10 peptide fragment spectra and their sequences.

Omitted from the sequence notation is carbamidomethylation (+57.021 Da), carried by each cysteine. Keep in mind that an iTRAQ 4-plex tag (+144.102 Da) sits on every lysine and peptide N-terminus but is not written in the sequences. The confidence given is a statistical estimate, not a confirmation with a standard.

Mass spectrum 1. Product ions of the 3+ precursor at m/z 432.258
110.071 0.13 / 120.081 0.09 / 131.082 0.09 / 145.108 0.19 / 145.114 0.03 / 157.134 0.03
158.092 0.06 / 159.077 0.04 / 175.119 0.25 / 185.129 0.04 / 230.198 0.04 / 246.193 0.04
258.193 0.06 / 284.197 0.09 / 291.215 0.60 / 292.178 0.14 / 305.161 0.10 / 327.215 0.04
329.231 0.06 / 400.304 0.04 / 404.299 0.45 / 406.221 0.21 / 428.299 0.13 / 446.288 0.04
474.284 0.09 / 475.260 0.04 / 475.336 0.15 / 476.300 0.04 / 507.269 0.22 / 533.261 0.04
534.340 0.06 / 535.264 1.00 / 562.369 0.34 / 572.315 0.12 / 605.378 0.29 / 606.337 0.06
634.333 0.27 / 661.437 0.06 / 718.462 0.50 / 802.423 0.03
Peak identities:
120.081  F immonium
131.082  int. SA-CO
145.108  whole tag
157.134  int. AL-CO
159.077  int. SA
185.129  int. AL
291.215  y1
292.178  b1
404.299  y2
406.221  b2
475.336  y3
507.269  a3
535.264  b3
562.369  y4
606.337  a4
634.333  b4
661.437  y5
802.423  b6-H2O
Interpretation: FNEVVSALK [almost certain, 99%]

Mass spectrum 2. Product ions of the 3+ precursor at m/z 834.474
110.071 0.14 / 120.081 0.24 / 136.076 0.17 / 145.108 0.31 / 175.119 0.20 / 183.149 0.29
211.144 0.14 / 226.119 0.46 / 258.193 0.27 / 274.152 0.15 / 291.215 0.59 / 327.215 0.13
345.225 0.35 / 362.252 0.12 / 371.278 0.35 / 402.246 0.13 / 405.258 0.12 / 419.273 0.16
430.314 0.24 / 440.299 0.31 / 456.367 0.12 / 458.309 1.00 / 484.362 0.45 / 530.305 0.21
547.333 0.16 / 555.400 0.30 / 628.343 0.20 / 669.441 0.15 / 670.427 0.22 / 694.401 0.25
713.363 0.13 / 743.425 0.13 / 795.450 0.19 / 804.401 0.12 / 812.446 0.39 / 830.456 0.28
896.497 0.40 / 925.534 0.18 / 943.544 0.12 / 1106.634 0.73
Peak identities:
120.081  F immonium
145.108  whole tag
183.149  int. IP-CO
211.144  int. IP
226.119  int. PQ
258.193  b1
291.215  y1
327.215  b2-H2O
345.225  b2
402.246  y2-NH3
419.273  y2
430.314  a3
440.299  b3-H2O
458.309  b3
530.305  y3-NH3
547.333  y3
694.401  y4
743.425  b6
795.450  y5
812.446  b7-H2O
830.456  b7
896.497  y6
925.534  b8-H2O
943.544  b8
1106.634  y8
Interpretation: ISIPMGSLINPQPITTFQQK [almost certain, 99%]

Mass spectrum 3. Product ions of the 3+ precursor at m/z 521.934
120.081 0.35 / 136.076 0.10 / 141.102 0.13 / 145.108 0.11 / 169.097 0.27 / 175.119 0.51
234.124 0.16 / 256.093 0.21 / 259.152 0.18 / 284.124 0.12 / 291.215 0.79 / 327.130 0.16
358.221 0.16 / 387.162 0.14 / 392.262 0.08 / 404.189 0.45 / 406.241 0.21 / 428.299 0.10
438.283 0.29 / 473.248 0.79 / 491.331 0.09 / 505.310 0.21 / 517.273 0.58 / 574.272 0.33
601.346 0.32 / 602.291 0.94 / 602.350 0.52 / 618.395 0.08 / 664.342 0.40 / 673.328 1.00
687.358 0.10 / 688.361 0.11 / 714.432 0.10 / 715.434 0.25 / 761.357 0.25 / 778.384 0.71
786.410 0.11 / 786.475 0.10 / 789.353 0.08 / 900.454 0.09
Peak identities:
120.081  F immonium
145.108  whole tag
175.119  y1
259.152  b1
358.221  b2
387.162  y3-NH3
404.189  y3
473.248  b3
517.273  y4
602.291  b4
664.342  y5
673.328  b5
761.357  y6-NH3
778.384  y6
786.410  b6
900.454  b7
Interpretation: NVDEAINFINDR [almost certain, 99%]

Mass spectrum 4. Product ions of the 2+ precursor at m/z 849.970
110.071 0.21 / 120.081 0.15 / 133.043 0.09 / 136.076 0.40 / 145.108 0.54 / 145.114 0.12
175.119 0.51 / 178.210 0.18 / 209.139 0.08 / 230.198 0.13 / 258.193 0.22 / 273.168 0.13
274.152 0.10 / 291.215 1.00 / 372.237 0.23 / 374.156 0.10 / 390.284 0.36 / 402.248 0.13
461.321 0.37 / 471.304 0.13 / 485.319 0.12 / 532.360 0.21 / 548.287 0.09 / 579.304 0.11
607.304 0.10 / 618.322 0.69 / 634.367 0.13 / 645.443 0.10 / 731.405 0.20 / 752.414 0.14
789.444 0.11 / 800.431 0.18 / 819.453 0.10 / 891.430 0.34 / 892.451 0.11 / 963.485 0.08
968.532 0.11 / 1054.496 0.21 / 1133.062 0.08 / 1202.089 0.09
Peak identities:
133.043  C(cam) immonium
136.076  Y immonium
145.108  whole tag
230.198  a1
258.193  b1
291.215  y1
390.284  y2
402.248  b3
461.321  y3
532.360  y4
618.322  b5
645.443  y5
731.405  b6
891.430  b7
968.532  y7
1054.496  b8
Interpretation: LGSTDLCYIAAVK [almost certain, 99%]

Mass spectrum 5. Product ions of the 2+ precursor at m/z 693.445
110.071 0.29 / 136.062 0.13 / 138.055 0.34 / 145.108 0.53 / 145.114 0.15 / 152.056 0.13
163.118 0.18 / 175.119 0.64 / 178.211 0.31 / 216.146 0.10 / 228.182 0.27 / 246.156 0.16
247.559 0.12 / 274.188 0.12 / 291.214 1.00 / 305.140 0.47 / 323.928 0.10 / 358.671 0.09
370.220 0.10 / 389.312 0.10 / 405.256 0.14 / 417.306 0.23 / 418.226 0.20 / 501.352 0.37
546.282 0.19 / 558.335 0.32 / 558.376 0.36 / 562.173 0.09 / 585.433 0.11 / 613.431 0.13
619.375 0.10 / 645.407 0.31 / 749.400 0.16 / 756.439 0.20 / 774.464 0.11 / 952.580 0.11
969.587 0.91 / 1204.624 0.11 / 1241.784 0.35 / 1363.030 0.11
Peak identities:
145.108  whole tag
274.188  y1-NH3
291.214  y1
389.312  a1
417.306  b1
501.352  y3
558.376  y4
585.433  a3
613.431  b3
645.407  y5
756.439  y6-NH3
969.587  y8
Interpretation: KPVQSGPLK [almost certain, 99%]

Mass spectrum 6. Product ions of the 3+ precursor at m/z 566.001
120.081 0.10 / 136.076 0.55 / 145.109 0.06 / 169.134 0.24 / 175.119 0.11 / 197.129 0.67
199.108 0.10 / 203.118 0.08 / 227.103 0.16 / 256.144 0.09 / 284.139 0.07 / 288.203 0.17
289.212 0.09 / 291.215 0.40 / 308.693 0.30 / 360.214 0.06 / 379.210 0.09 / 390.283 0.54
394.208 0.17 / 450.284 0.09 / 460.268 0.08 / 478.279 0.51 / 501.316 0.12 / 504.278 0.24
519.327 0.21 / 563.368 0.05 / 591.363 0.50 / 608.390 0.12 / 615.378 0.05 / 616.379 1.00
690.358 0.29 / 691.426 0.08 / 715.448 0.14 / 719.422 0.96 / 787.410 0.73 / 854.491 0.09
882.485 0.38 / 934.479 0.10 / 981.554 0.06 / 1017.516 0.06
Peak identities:
120.081  F immonium
136.076  Y immonium
145.109  whole tag
169.134  int. VP-CO
197.129  int. VP
199.108  int. PE-CO
227.103  int. PE
291.215  y1
308.693  y4^2
379.210  b2
390.283  y2
450.284  a3
460.268  b3-H2O
478.279  b3
501.316  y3-H2O
519.327  y3
563.368  a4
591.363  b4
616.379  y4
691.426  a5
715.448  y5
719.422  b5
854.491  a6
882.485  b6
981.554  b7
Interpretation: FSVLQYVVPEVK [almost certain, 99%]

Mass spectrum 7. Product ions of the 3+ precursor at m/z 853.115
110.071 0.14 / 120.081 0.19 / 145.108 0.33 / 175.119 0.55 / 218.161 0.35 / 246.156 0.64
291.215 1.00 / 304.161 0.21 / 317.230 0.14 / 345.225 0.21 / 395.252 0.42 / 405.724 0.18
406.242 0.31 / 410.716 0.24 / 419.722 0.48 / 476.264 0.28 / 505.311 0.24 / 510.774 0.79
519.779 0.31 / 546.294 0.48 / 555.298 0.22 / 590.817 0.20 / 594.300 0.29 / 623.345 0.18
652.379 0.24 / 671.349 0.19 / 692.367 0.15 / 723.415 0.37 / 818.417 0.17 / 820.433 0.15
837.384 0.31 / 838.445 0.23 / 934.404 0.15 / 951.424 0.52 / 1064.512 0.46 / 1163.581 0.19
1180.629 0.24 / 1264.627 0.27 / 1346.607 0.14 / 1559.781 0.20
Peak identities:
110.071  H immonium
120.081  F immonium
145.108  whole tag
175.119  y1
246.156  y2
395.252  b2
410.716  b6-H2O^2
419.722  b6^2
476.264  b7^2
510.774  b8-H2O^2
519.779  b8^2
546.294  b9-H2O^2
555.298  b9^2
590.817  b10^2
594.300  y5
623.345  b4
692.367  b5-H2O
820.433  b6-H2O
837.384  y7
934.404  y8-NH3
951.424  y8
1064.512  y9
1163.581  y10
1180.629  b10
1264.627  y11
Interpretation: LHPMSQLSAAITVLNNESNFAR [almost certain, 99%]

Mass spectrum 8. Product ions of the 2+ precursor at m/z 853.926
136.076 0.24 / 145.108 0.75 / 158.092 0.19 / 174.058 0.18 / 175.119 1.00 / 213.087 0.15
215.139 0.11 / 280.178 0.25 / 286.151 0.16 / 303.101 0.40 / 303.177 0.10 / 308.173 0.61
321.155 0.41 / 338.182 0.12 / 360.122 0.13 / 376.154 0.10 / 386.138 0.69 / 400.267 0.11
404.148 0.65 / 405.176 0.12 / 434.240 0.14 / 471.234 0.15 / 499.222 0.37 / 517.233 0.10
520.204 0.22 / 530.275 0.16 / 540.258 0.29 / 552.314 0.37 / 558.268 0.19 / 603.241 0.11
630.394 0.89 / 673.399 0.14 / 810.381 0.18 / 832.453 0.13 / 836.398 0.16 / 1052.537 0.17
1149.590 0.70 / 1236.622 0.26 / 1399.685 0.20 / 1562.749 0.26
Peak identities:
136.076  Y immonium
145.108  whole tag
158.092  y1-NH3
175.119  y1
215.139  int. TL
280.178  a1
286.151  y2-NH3
303.177  y2
308.173  b1
405.176  int. YSPG
471.234  b2
520.204  int. PGYSD
530.275  a3
540.258  b3-H2O
558.268  b3
630.394  y5
832.453  y7
1052.537  y9
1149.590  y10
1236.622  y11
1399.685  y12
Interpretation: YYSPGYSDTLLQR [almost certain, 99%]

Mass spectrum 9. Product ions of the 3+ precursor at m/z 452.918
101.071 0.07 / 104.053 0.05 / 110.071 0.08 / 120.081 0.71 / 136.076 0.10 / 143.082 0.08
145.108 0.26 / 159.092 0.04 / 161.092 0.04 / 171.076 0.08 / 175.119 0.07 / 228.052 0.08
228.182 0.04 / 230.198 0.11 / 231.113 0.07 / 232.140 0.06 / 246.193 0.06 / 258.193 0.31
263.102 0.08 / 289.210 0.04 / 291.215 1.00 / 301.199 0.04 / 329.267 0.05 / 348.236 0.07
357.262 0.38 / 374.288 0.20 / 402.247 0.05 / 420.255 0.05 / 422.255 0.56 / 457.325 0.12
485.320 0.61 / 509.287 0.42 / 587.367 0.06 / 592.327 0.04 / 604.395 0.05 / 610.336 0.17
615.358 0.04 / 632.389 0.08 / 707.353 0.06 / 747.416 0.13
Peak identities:
101.071  Q immonium
104.053  M immonium
120.081  F immonium
145.108  whole tag
230.198  a1
258.193  b1
263.102  int. FD
291.215  y1
329.267  a2
357.262  b2
422.255  y2
457.325  a3
485.320  b3
509.287  y3
592.327  y4-H2O
604.395  a4
610.336  y4
615.358  b4-NH3
632.389  b4
707.353  y5-H2O
747.416  b5
Interpretation: LVQFDTSMK [almost certain, 99%]

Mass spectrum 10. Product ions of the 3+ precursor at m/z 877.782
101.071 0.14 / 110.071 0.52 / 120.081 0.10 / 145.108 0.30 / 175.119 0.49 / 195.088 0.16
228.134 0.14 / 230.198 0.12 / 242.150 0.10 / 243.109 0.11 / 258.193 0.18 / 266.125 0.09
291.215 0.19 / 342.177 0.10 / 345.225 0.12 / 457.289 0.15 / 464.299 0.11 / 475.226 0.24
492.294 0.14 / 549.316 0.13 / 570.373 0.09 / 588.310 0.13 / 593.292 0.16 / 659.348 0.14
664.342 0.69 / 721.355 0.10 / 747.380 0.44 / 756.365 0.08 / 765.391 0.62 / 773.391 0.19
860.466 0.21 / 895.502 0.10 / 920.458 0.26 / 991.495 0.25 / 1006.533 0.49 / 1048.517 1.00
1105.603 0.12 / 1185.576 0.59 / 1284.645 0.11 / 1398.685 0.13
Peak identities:
101.071  Q immonium
110.071  H immonium
120.081  F immonium
145.108  whole tag
175.119  y1
195.088  int. HG
228.134  int. QV
230.198  a1
242.150  int. LQ
243.109  int. QN
258.193  b1
266.125  int. HGA
342.177  int. VQN
345.225  b2
464.299  a3
475.226  y5
492.294  b3
549.316  b4
588.310  y6
593.292  y12^2
659.348  y7
664.342  b5
747.380  b6-H2O
756.365  y8-NH3
765.391  b6
773.391  y8
860.466  b7-H2O
920.458  y9
991.495  y10
1006.533  b8
1048.517  y11
1105.603  b9
1185.576  y12
1284.645  y13
1398.685  y14
Interpretation: LSFGDTLQVQNVHGAFNALGGADR [almost certain, 99%]

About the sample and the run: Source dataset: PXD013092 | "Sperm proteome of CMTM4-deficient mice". Species: Mus musculus. Conditions of this sample: material: sperm; itraq mix: Cmtm4 knockout and wild type. Protease for the digest: trypsin. MS instrument: Q Exactive.